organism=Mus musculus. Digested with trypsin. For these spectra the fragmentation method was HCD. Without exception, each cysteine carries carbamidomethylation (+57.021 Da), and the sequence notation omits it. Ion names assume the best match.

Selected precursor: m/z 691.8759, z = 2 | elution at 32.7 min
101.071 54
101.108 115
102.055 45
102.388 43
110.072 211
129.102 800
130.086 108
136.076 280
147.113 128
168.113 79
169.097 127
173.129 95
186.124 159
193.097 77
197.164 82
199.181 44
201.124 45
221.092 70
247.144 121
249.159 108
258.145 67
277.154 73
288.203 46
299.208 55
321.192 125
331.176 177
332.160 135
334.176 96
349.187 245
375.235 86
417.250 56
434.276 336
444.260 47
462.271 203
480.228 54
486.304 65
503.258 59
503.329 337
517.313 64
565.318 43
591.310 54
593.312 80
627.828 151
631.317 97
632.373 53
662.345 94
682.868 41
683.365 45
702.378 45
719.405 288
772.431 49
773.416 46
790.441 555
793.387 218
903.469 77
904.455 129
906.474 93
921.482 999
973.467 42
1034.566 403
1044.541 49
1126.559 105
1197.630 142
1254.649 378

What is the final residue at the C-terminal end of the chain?
It is lysine (K).

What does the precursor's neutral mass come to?
1381.737 Da, calculated as (m/z − 1.00728) × 2.

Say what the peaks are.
{"147.113": "y1 +K", "503.329": "y4 +LRS", "632.373": "y5 +E", "719.405": "y6 +S", "790.441": "y7 +A", "921.482": "y8 +M", "1034.566": "y9 +I", "1197.630": "y10 +Y", "1254.649": "y11 +G", "627.828": "y11²⁺", "186.124": "b2 +KG", "349.187": "b3 +Y", "462.271": "b4 +I", "593.312": "b5 +M", "129.102": "y1-H2O", "130.086": "y1-NH3", "486.304": "y4-NH3", "702.378": "y6-NH3", "772.431": "y7-H2O", "773.416": "y7-NH3", "903.469": "y8-H2O", "904.455": "y8-NH3", "168.113": "b2-H2O", "169.097": "b2-NH3", "331.176": "b3-H2O", "332.160": "b3-NH3", "444.260": "b4-H2O", "101.108": "a1", "321.192": "a3", "434.276": "a4", "565.318": "a5", "682.868": "precursor-H2O²⁺", "683.365": "precursor-NH3²⁺", "193.097": "GY-CO internal", "221.092": "GY internal", "249.159": "YI-CO internal", "277.154": "YI internal", "334.176": "GYI internal", "102.055": "imm(E)", "136.076": "imm(Y)"}

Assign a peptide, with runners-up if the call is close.
KGYIMASELRSK
P(correct): 99%